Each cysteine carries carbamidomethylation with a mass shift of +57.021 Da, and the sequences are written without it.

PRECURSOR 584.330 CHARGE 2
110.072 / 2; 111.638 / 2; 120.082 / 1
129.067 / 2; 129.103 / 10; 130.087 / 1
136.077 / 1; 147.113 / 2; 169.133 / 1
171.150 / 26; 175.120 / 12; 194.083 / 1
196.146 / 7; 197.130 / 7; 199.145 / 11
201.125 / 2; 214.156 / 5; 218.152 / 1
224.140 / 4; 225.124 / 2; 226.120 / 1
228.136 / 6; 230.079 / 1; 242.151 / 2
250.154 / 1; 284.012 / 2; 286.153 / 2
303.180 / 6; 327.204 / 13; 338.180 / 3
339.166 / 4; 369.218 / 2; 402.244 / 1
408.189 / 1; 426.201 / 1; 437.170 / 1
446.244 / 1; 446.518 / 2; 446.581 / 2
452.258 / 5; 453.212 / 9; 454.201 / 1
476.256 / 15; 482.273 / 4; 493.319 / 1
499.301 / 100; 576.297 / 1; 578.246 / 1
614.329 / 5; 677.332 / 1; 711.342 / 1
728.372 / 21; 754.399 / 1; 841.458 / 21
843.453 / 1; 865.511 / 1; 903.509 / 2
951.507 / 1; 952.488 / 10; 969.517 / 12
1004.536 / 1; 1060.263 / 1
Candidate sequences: {"VVQLNDPVQR": 0.99}
Monoisotopic mass: 1166.6408 Da; Explained intensity: 77%; Cleavages seen: 8 of 9; Protein's organism: Homo sapiens; Measured neutral mass: 1166.645 Da; Order not shown by the fragments: none
Fragment annotation:
110.072 / 2 [unassigned]; 111.638 / 2 [unassigned]; 120.082 / 1 [unassigned]
129.067 / 2 [unassigned]; 129.103 / 10 [unassigned]; 130.087 / 1 [unassigned]
136.077 / 1 [unassigned]; 147.113 / 2 [unassigned]; 169.133 / 1 [internal-PV-CO]
171.150 / 26 [a2]; 175.120 / 12 [y1]; 194.083 / 1 [unassigned]
196.146 / 7 [unassigned]; 197.130 / 7 [internal-PV]; 199.145 / 11 [b2]
201.125 / 2 [unassigned]; 214.156 / 5 [internal-QL-CO]; 218.152 / 1 [unassigned]
224.140 / 4 [unassigned]; 225.124 / 2 [unassigned]; 226.120 / 1 [unassigned]
228.136 / 6 [internal-VQ]; 230.079 / 1 [internal-ND]; 242.151 / 2 [internal-QL]
250.154 / 1 [unassigned]; 284.012 / 2 [unassigned]; 286.153 / 2 [y2-NH3]
303.180 / 6 [y2]; 327.204 / 13 [b3]; 338.180 / 3 [unassigned]
339.166 / 4 [unassigned]; 369.218 / 2 [unassigned]; 402.244 / 1 [y3]
408.189 / 1 [unassigned]; 426.201 / 1 [internal-NDPV]; 437.170 / 1 [unassigned]
446.244 / 1 [unassigned]; 446.518 / 2 [unassigned]; 446.581 / 2 [unassigned]
452.258 / 5 [unassigned]; 453.212 / 9 [unassigned]; 454.201 / 1 [unassigned]
476.256 / 15 [y8-H2O++]; 482.273 / 4 [y4-NH3]; 493.319 / 1 [unassigned]
499.301 / 100 [y4]; 576.297 / 1 [unassigned]; 578.246 / 1 [unassigned]
614.329 / 5 [y5]; 677.332 / 1 [unassigned]; 711.342 / 1 [y6-NH3]
728.372 / 21 [y6]; 754.399 / 1 [unassigned]; 841.458 / 21 [y7]
843.453 / 1 [unassigned]; 865.511 / 1 [unassigned]; 903.509 / 2 [unassigned]
951.507 / 1 [y8-H2O]; 952.488 / 10 [y8-NH3]; 969.517 / 12 [y8]
1004.536 / 1 [unassigned]; 1060.263 / 1 [unassigned]

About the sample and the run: Source species: Homo sapiens. Ion dissociation was performed by HCD.